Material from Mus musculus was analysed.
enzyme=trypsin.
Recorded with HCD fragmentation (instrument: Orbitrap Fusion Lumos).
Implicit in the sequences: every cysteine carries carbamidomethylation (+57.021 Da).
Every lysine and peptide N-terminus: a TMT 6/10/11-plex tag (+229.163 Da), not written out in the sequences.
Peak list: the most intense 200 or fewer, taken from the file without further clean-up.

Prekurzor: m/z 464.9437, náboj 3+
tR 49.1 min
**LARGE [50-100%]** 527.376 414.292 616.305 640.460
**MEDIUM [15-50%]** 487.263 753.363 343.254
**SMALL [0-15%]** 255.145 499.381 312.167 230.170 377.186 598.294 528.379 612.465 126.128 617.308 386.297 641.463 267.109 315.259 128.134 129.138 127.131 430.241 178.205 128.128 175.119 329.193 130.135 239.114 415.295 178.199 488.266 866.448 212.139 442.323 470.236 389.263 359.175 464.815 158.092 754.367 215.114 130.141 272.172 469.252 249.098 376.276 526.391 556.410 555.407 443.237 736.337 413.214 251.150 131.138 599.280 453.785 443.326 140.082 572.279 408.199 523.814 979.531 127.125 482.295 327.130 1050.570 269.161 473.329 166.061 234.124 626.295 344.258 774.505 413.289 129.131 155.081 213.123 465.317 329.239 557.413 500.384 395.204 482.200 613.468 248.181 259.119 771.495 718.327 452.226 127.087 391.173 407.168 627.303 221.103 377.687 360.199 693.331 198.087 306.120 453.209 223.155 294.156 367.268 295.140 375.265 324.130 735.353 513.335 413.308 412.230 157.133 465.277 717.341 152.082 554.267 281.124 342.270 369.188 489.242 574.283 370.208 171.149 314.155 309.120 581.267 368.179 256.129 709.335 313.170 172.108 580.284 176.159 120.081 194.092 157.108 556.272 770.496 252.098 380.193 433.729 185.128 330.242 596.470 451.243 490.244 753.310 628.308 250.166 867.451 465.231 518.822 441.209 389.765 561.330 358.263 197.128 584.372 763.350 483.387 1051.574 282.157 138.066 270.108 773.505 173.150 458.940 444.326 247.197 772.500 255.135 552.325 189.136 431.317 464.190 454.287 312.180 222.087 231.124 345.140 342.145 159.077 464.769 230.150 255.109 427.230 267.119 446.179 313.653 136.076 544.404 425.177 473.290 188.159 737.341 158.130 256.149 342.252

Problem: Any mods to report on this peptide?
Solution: No modification to report.

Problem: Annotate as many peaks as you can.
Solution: reporter ion at 126.128; internal-GP-CO at 127.087; reporter ion at 127.125; reporter ion at 127.131; reporter ion at 128.128; reporter ion at 128.134; reporter ion at 129.131; reporter ion at 129.138; reporter ion at 130.135; reporter ion at 130.141; reporter ion at 131.138; internal-GP at 155.081; y1-H2O at 157.108; internal-AL-CO at 157.133; y1-NH3 at 158.092; internal-GT at 159.077; y1 at 175.119; internal-AL at 185.128; internal-LH-CO at 223.155; tag ion at 230.170; internal-HE-CO at 239.114; internal-HE-H2O at 249.098; internal-LH at 251.150; y2-NH3 at 255.145; internal-TGP at 256.129; y2-NH3 isotope at 256.149; internal-HE at 267.109; y2 at 272.172; internal-HEG-H2O at 306.120; y3-NH3 at 312.167; y3-NH3 isotope at 313.170; a1 at 315.259; internal-HEG at 324.130; y3 at 329.193; b1 at 343.254; b1 isotope at 344.258; internal-EGTG at 345.140; y7-H2O²⁺ at 368.179; y7²⁺ at 377.186; y7²⁺ isotope at 377.687; internal-LHE at 380.193; a2 at 386.297; b5²⁺ at 389.263; b5²⁺ isotope at 389.765; y4-H2O at 412.230; y4-NH3 at 413.214; b2 at 414.292; b2 isotope at 415.295; internal-HEGT at 425.177; y4 at 430.241; y8²⁺ at 433.729; b6²⁺ at 453.785; b6²⁺ isotope at 454.287; prec-H2O³⁺ at 458.940; y5-H2O at 469.252; y5-NH3 at 470.236; b7-H2O²⁺ at 473.290; b7²⁺ at 482.295; y5 at 487.263; y5 isotope at 488.266; a3 at 499.381; a3 isotope at 500.384; b8-H2O²⁺ at 523.814; b3 at 527.376; b3 isotope at 528.379; b9-H2O²⁺ at 552.325; b9²⁺ at 561.330; y6-H2O at 598.294; y6-NH3 at 599.280; a4 at 612.465; a4 isotope at 613.468; y6 at 616.305; y6 isotope at 617.308; b4 at 640.460; b4 isotope at 641.463; y7-H2O at 735.353; y7-NH3 at 736.337; y7-NH3 isotope at 737.341; y7 at 753.363; y7 isotope at 754.367; y8 at 866.448; y8 isotope at 867.451; y9 at 979.531; y10 at 1050.570; y10 isotope at 1051.574

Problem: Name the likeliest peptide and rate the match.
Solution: LALLHEGTGPR 0.99

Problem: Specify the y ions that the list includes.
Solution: y1, y2, y3, y4, y5, y6, y7, y8, y9 and y10.

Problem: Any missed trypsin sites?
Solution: None present.

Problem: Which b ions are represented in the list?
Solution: b1, b2, b3, b4, b5, b6, b7 and b9.

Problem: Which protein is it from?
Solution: Structural maintenance of chromosomes protein 3 (Smc3, Q9CW03), residues 62 to 72.